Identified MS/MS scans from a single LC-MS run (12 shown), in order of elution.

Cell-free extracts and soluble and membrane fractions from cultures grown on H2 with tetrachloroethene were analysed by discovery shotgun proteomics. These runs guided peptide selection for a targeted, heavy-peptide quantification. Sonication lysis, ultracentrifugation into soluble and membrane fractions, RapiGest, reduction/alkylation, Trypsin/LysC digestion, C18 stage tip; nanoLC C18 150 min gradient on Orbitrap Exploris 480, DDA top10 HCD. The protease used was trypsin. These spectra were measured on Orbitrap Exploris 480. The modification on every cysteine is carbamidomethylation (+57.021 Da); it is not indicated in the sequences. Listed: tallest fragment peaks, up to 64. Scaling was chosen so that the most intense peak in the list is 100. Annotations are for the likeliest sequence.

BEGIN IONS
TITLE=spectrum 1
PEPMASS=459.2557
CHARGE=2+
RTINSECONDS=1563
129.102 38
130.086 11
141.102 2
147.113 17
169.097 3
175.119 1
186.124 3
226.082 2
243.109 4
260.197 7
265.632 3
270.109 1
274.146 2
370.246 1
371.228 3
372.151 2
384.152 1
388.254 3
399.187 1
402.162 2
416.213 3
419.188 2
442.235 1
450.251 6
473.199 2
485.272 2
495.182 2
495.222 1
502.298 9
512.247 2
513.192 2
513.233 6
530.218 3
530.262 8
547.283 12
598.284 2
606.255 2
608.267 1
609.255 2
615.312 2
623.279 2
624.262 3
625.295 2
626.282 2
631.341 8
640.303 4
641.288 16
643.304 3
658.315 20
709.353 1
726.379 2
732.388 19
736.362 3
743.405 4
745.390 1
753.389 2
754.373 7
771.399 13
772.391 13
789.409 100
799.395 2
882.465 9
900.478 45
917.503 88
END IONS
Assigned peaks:
- 147.113: y1
- 260.197: y2
- 388.254: y3
- 502.298: y4
- 631.341: y5
- 732.388: y6
- 789.409: y7
- 186.124: b2
- 416.213: b4
- 530.262: b5
- 265.632: b5++
- 658.315: b6
- 771.399: b7
- 129.102: y1-H2O
- 130.086: y1-NH3
- 370.246: y3-H2O
- 371.228: y3-NH3
- 485.272: y4-NH3
- 169.097: b2-NH3
- 399.187: b4-NH3
- 512.247: b5-H2O
- 513.233: b5-NH3
- 640.303: b6-H2O
- 641.288: b6-NH3
- 753.389: b7-H2O
- 754.373: b7-NH3
- 743.405: a7
- 450.251: p-H2O++
- 917.503: p
- 243.109: internal-NQ
- 372.151: internal-ENQ
- 402.162: internal-GTEN
- 473.199: internal-TENQ
Putative IDs: {"KGTENQLK": "very high, 99%"}
Cleavages seen: 7 of 7
Neutral mass: 916.497 Da

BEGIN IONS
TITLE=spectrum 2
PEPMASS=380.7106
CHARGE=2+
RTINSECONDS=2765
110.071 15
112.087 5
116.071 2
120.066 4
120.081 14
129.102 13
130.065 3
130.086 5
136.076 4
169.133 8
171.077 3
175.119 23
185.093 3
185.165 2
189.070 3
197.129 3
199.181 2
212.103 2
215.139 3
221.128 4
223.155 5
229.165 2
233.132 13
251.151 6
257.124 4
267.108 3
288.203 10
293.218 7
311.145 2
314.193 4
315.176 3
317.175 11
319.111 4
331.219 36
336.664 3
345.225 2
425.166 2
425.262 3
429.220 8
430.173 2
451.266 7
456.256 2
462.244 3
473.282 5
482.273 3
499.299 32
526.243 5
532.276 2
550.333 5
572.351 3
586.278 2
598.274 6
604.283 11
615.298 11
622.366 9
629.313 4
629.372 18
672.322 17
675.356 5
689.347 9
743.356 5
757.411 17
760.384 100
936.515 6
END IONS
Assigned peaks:
- 175.119: y1
- 345.225: y3
- 473.282: y4
- 572.351: y5
- 629.372: y6
- 189.070: b2
- 456.256: y4-NH3
- 112.087: Imm-R-NH3
Putative IDs: {"MGVQLGR": "high, 90%"}
Cleavages seen: 5 of 6
Neutral mass: 759.407 Da

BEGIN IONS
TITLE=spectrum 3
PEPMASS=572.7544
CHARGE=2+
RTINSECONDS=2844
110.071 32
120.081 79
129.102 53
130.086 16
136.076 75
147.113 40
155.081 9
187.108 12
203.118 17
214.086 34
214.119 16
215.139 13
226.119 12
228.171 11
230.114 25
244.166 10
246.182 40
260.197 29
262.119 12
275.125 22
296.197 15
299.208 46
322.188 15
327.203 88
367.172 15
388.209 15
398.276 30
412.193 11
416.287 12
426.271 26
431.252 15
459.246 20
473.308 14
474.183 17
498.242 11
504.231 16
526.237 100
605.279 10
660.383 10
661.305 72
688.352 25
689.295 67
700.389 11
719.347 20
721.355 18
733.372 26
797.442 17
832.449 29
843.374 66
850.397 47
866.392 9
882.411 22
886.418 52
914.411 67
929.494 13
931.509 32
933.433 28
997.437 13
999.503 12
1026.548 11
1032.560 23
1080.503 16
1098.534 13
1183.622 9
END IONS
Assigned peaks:
- 147.113: y1
- 260.197: y2
- 721.355: y6
- 850.397: y7
- 997.437: y8
- 129.102: y1-H2O
- 130.086: y1-NH3
- 459.246: y4-NH3
- 933.433: y8-CH4SO
- 120.081: Imm-F
Putative IDs: {"FM(ox)EMNESLK": "high, 85%", "FMEM(ox)NESLK": "very low, 5%"}
Same sequence; the site is what is uncertain.
Cleavages seen: 5 of 8
Neutral mass: 1143.494 Da

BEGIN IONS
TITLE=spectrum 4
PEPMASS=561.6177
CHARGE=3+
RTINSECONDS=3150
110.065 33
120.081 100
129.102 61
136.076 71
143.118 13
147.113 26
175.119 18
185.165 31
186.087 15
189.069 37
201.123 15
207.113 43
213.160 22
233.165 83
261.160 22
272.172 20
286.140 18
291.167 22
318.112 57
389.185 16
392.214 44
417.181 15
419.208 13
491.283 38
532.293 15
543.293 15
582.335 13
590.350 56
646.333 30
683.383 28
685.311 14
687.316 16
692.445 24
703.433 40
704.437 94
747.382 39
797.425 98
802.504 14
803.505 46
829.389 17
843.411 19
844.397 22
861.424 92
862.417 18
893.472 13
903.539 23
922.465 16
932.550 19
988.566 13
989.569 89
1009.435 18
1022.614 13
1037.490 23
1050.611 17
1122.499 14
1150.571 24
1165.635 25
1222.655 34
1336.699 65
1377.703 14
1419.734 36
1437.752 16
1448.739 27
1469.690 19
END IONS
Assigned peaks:
- 147.113: y1
- 922.465: y8
- 1037.490: y9
- 1150.571: y10
- 1377.703: y12
- 1448.739: y13
- 129.102: y1-H2O
- 201.123: y2-NH3
- 207.113: a2
- 120.081: Imm-F
- 136.076: Imm-Y
Putative IDs: {"AYANLIDKQEGDFAK": "high, 90%"}
Cleavages seen: 6 of 14
Neutral mass: 1681.831 Da
Probably co-isolated: MGEVIVVTSGK, 2+, precursor 560.31. Ions: b2 189.069, y3 291.167, b3 318.112, y4 392.214, b4 417.181, y5 491.283, y6 590.350, y7 703.433, y8 802.504, y10 988.566

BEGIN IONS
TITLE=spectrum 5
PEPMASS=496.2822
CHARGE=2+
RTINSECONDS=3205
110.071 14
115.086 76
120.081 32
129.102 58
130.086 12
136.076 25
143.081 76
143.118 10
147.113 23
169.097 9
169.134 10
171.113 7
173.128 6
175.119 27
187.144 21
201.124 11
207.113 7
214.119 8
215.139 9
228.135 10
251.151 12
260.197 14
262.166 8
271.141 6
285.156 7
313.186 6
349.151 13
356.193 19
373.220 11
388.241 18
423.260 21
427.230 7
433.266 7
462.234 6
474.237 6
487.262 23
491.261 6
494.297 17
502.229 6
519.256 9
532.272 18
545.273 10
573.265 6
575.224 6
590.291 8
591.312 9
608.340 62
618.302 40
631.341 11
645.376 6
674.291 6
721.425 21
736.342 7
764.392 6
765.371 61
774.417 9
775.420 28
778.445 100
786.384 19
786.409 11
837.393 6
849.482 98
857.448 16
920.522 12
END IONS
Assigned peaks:
- 147.113: y1
- 260.197: y2
- 423.260: y3
- 494.297: y4
- 608.340: y5
- 721.425: y6
- 778.445: y7
- 849.482: y8
- 920.522: y9
- 143.081: b2
- 214.119: b3
- 271.141: b4
- 129.102: y1-H2O
- 130.086: y1-NH3
- 591.312: y5-NH3
- 115.086: a2
- 143.118: internal-GI-CO
- 171.113: internal-GI
- 228.135: internal-IN
- 285.156: internal-GIN
- 313.186: internal-AAGI
- 349.151: internal-NAY
- 356.193: internal-AGIN
- 462.234: internal-INAY
- 136.076: Imm-Y
Putative IDs: {"AAAGINAYLK": "very high, 99%"}
Cleavages seen: 9 of 9
Neutral mass: 990.550 Da

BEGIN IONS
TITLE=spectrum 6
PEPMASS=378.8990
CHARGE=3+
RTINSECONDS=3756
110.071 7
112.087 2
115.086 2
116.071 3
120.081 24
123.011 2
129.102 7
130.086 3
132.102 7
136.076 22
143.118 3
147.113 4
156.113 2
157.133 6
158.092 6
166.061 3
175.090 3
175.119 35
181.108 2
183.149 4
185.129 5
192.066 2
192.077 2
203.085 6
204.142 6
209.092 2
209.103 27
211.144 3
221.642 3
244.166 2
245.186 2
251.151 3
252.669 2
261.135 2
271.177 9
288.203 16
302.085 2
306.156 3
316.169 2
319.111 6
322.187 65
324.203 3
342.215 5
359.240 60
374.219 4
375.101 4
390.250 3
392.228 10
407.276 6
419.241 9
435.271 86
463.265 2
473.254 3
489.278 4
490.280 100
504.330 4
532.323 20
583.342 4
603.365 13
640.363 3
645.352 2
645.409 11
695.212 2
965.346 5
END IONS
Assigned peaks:
- 175.119: y1
- 288.203: y2
- 359.240: y3
- 490.280: y4
- 603.365: y5
- 209.103: b2
- 322.187: b3
- 435.271: b4
- 532.323: b5
- 645.409: b6
- 158.092: y1-NH3
- 271.177: y2-NH3
- 342.215: y3-NH3
- 473.254: y4-NH3
- 181.108: a2
- 407.276: a4
- 504.330: a5
- 157.133: internal-AL-CO
- 175.090: internal-MA-CO
- 183.149: internal-LP-CO
- 185.129: internal-AL
- 203.085: internal-MA
- 211.144: internal-LP
- 251.151: internal-HI
- 316.169: internal-LMA
- 110.071: Imm-H
- 112.087: Imm-R-NH3
Putative IDs: {"AHILPLMALR": "very high, 99%"}
Cleavages seen: 8 of 9
Neutral mass: 1133.675 Da

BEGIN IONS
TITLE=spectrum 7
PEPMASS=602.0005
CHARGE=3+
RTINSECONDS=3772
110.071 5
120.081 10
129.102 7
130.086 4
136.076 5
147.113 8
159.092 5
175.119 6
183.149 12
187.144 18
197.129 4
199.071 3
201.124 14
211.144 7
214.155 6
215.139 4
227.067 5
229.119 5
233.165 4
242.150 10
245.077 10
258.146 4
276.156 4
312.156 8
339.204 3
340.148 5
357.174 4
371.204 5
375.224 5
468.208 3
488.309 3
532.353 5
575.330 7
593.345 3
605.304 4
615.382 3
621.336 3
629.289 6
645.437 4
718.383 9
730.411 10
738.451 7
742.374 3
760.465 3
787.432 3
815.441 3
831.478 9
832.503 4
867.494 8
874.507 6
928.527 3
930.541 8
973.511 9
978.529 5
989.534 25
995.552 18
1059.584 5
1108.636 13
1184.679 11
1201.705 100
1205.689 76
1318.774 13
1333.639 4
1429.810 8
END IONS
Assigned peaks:
- 147.113: y1
- 276.156: y2
- 375.224: y3
- 488.309: y4
- 738.451: y6
- 867.494: y7
- 995.552: y8
- 1108.636: y9
- 1205.689: y10
- 1318.774: y11
- 245.077: b2
- 129.102: y1-H2O
- 130.086: y1-NH3
- 258.146: y2-H2O
- 978.529: y8-NH3
- 1429.810: y12-NH3
- 227.067: b2-H2O
- 340.148: b3-H2O
- 468.208: b4-H2O
- 339.204: internal-QLP
- 357.174: internal-DIQ
- 605.304: internal-PIQEH
- 110.071: Imm-H
Putative IDs: {"EDIQLPIQEHLIVEK": "very high, 99%"}
Cleavages seen: 11 of 14
Neutral mass: 1802.980 Da

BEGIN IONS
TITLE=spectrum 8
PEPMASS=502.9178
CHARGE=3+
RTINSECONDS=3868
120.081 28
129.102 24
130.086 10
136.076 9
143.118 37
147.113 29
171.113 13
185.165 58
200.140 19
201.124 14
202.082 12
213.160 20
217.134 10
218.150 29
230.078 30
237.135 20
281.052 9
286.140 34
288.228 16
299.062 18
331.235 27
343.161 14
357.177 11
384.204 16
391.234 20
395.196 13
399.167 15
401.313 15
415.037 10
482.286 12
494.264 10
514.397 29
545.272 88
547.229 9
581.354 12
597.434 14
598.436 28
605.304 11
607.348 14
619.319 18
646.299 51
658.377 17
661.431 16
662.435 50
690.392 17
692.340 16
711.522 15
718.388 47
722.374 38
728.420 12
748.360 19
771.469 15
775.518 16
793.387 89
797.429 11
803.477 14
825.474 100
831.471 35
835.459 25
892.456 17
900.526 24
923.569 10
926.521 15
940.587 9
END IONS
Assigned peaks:
- 147.113: y1
- 391.234: y3
- 619.319: y5
- 748.360: y6
- 237.135: b2
- 384.204: b3
- 646.299: b5
- 129.102: y1-H2O
- 130.086: y1-NH3
- 120.081: Imm-F
Putative IDs: {"VHFFDIENNPFK": "high, 90%"}
Cleavages seen: 7 of 11
Neutral mass: 1505.732 Da
Probably co-isolated: YRPTSLIIAATPFVHVAR, 4+, precursor 503.79. Ions: y4 482.286, y5 581.354, b5 605.304, b6 718.388, y6 728.420, y7 825.474, b7 831.471, y8 926.521

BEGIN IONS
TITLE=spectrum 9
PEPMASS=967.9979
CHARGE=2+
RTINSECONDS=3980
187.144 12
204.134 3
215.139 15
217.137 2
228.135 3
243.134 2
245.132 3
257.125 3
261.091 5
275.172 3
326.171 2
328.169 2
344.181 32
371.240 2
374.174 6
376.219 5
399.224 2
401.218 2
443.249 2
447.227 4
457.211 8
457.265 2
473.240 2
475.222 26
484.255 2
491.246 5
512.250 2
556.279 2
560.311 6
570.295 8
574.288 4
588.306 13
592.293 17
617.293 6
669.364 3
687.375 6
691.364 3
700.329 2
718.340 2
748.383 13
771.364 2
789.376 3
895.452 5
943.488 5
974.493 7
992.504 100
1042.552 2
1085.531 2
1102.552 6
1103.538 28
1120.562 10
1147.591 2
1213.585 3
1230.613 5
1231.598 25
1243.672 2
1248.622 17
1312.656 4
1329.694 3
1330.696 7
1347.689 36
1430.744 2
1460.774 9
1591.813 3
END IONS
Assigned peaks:
- 204.134: y2
- 275.172: y3
- 376.219: y4
- 491.246: y5
- 592.293: y6
- 691.364: y7
- 748.383: y8
- 895.452: y9
- 992.504: y10
- 1120.562: y11
- 1248.622: y12
- 1347.689: y13
- 1460.774: y14
- 1591.813: y15
- 215.139: b2
- 344.181: b3
- 475.222: b4
- 588.306: b5
- 687.375: b6
- 943.488: b8
- 473.240: y5-H2O
- 574.288: y6-H2O
- 974.493: y10-H2O
- 1102.552: y11-H2O
- 1103.538: y11-NH3
- 1230.613: y12-H2O
- 1231.598: y12-NH3
- 326.171: b3-H2O
- 457.211: b4-H2O
- 570.295: b5-H2O
- 669.364: b6-H2O
- 187.144: a2
- 447.227: a4
- 560.311: a5
- 217.137: internal-MI-CO
- 228.135: internal-VQ
- 243.134: internal-LE
- 245.132: internal-MI
- 257.125: internal-QQ
- 261.091: internal-EM
- 374.174: internal-LEM
- 401.218: internal-PFGV
- 617.293: internal-PFGVTD
Putative IDs: {"TLEMIVQQPFGVTDTAGK": "very high, 99%"}
Cleavages seen: 15 of 17
Neutral mass: 1933.981 Da

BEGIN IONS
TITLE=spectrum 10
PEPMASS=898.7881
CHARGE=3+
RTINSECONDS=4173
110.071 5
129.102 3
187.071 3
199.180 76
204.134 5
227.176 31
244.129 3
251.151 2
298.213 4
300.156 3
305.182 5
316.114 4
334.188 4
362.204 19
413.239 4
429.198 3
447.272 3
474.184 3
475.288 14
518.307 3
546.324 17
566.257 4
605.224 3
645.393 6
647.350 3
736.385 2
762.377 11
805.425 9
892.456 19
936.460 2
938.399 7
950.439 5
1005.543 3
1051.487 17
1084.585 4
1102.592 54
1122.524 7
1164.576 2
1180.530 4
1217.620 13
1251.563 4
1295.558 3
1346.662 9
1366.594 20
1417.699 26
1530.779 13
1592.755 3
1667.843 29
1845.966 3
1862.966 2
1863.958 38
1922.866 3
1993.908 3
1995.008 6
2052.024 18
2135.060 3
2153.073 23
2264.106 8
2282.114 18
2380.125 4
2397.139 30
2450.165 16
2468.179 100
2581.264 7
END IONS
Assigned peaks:
- 204.134: y2
- 305.182: y3
- 362.204: y4
- 475.288: y5
- 546.324: y6
- 645.393: y7
- 805.425: y8
- 892.456: y9
- 1005.543: y10
- 1102.592: y11
- 1217.620: y12
- 1346.662: y13
- 1417.699: y14
- 1530.779: y15
- 1667.843: y16
- 1863.958: y18
- 1995.008: y19
- 2052.024: y20
- 2153.073: y21
- 2282.114: y22
- 2397.139: y23
- 2468.179: y24
- 2581.264: y25
- 227.176: b2
- 298.213: b3
- 413.239: b4
- 1164.576: b11
- 1592.755: b15
- 129.102: y1-H2O
- 1084.585: y11-H2O
- 1845.966: y18-H2O
- 2135.060: y21-H2O
- 2264.106: y22-H2O
- 2380.125: y23-NH3
- 2450.165: y24-H2O
- 936.460: b18-H2O++
- 199.180: a2
- 187.071: internal-AD
- 251.151: internal-HL
- 300.156: internal-IAD
- 316.114: internal-ADE
- 334.188: internal-PVH
- 429.198: internal-IADE
- 447.272: internal-PVHL
- 518.307: internal-PVHLA
- 647.350: internal-PVHLAE
- 110.071: Imm-H
Putative IDs: {"LIADETGMPVHLAEDPLSCVALGTGK": "very high, 99%"}
Cleavages seen: 23 of 25
Neutral mass: 2693.342 Da

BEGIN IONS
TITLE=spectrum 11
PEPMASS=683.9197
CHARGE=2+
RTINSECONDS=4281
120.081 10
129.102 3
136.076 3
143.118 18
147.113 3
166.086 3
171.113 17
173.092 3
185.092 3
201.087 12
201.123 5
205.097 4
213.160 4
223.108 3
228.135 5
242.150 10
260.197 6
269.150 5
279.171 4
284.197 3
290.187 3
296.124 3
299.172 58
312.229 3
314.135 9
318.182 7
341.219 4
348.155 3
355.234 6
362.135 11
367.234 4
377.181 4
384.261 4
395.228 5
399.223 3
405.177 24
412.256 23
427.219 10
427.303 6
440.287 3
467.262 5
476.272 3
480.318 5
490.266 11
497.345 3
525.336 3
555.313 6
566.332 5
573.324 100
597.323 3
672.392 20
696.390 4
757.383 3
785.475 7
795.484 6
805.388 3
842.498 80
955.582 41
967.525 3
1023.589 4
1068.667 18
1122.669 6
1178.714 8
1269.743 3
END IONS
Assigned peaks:
- 147.113: y1
- 260.197: y2
- 476.272: y4
- 573.324: y5
- 672.392: y6
- 785.475: y7
- 842.498: y8
- 955.582: y9
- 1068.667: y10
- 171.113: b2
- 299.172: b3
- 412.256: b4
- 525.336: b5
- 129.102: y1-H2O
- 555.313: y5-H2O
- 1178.714: y11-H2O
- 395.228: b4-NH3
- 143.118: a2
- 384.261: a4
- 497.345: a5
- 185.092: internal-PS
- 213.160: internal-LV
- 242.150: internal-IQ
- 284.197: internal-LIG
- 296.124: internal-PSE-H2O
- 314.135: internal-PSE
- 355.234: internal-IQL
- 367.234: internal-GLVP
- 427.219: internal-PSEL
Putative IDs: {"GIQLIGLVPSELK": "very high, 99%"}
Cleavages seen: 10 of 12
Neutral mass: 1365.825 Da

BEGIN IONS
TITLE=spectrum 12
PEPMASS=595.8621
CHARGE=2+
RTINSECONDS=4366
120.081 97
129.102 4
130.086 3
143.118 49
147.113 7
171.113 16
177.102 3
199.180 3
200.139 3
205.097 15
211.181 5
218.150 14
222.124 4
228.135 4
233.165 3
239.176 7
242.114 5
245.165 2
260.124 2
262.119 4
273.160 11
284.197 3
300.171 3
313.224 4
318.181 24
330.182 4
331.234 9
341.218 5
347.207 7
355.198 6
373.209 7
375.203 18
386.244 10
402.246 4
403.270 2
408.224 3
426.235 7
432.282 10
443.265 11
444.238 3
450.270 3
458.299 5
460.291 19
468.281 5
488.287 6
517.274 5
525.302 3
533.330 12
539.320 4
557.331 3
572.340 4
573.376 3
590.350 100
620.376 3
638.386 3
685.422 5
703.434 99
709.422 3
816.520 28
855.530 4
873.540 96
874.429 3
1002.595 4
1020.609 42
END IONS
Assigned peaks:
- 147.113: y1
- 218.150: y2
- 331.234: y3
- 432.282: y4
- 533.330: y5
- 590.350: y6
- 703.434: y7
- 816.520: y8
- 873.540: y9
- 1020.609: y10
- 171.113: b2
- 318.181: b3
- 375.203: b4
- 488.287: b5
- 129.102: y1-H2O
- 130.086: y1-NH3
- 200.139: y2-H2O
- 313.224: y3-H2O
- 572.340: y6-H2O
- 685.422: y7-H2O
- 855.530: y9-H2O
- 1002.595: y10-H2O
- 300.171: b3-H2O
- 143.118: a2
- 347.207: a4
- 460.291: a5
- 177.102: internal-FG-CO
- 205.097: internal-FG
- 242.114: internal-GTT-H2O
- 260.124: internal-GTT
- 284.197: internal-GLL
- 341.218: internal-GLLG
- 373.209: internal-LGTT
- 120.081: Imm-F
Putative IDs: {"GLFGLLGTTLAK": "very high, 99%"}
Cleavages seen: 10 of 11
Neutral mass: 1189.710 Da